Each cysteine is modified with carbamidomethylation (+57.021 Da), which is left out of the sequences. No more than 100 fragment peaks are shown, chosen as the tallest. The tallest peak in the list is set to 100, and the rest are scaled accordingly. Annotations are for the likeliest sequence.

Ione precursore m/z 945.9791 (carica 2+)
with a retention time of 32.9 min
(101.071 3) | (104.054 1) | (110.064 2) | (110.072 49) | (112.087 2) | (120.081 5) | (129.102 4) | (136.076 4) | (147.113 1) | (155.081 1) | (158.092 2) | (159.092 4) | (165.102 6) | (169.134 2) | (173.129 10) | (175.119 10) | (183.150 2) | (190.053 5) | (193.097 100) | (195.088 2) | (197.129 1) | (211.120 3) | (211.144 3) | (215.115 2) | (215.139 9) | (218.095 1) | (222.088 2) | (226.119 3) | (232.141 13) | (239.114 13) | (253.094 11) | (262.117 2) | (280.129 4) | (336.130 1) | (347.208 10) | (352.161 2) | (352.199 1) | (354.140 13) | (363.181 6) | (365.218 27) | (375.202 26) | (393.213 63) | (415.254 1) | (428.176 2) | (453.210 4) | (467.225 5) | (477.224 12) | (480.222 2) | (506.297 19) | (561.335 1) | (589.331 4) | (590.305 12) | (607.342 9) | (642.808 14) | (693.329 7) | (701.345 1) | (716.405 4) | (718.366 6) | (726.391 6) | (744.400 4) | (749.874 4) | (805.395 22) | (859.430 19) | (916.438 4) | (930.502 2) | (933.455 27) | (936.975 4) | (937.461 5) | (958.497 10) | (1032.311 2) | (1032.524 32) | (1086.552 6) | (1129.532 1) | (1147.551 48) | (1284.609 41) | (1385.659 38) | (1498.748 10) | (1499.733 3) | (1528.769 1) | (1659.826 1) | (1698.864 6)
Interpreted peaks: no ion series assigned
Possible sequences: unassigned
Precursor neutral mass: 1889.944 Da

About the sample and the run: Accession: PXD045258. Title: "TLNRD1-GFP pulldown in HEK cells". The biological material was derived from Homo sapiens. Conditions of this sample: strain: HEK293T; material: cell lysate; genotype: transient expression of GFP-TLNRD1; treatment: GFP-TLNRD1 bait; medium: DMEM with 10% fetal bovine serum; extract: GFP-Trap pulldown. Enzymatic digestion was performed using trypsin. Note that the data were acquired on Orbitrap Fusion Lumos with HCD fragmentation.